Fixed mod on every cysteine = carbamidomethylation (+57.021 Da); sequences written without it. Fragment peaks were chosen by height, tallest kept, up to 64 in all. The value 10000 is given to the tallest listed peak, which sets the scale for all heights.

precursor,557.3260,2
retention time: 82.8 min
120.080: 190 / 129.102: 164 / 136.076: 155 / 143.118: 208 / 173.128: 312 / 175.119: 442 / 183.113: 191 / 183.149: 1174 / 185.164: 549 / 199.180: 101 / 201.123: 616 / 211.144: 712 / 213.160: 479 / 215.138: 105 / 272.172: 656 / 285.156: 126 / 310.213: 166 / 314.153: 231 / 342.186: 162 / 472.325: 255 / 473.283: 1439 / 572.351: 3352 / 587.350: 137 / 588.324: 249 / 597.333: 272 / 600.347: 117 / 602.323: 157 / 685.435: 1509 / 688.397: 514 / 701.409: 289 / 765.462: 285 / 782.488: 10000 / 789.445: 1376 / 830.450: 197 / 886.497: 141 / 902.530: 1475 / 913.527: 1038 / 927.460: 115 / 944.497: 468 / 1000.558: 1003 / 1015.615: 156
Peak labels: -
Assignment: unidentified

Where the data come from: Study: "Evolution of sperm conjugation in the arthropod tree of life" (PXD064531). The sample was digested using trypsin. Instrument of acquisition: Orbitrap Fusion Lumos.